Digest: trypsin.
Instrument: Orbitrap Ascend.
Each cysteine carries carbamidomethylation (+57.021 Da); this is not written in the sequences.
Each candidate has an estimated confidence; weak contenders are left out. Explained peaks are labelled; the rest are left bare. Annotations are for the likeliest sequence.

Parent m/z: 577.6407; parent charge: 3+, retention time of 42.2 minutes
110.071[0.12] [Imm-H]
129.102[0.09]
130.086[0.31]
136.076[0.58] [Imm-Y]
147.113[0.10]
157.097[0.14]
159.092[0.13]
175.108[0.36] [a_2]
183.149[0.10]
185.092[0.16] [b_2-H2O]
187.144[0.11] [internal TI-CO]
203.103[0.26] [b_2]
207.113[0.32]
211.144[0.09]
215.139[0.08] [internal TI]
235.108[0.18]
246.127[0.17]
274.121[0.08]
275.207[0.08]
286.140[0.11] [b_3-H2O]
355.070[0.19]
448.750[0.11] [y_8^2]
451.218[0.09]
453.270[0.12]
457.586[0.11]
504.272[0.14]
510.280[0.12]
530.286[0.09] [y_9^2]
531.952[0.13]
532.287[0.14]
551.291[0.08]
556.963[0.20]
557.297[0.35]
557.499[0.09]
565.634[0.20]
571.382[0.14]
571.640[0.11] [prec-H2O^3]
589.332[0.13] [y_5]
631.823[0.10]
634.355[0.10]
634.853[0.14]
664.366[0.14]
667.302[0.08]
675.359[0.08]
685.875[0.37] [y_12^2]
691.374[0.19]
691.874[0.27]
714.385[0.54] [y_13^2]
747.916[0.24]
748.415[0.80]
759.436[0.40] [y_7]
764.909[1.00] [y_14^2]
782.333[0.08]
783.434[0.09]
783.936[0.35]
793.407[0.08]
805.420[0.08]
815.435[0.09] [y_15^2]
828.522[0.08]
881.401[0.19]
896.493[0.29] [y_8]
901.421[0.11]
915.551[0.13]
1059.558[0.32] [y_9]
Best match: TTTGPTIYHGIIETAR (confidence 99%)
Modified residues: none
Calculated monoisotopic mass: 1729.8999 Da
Share of listed intensity explained: 42%
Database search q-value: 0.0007
Measured neutral mass: 1729.900 Da
Residues the ladder does not order: P5-I7, G10-I11, I12-R16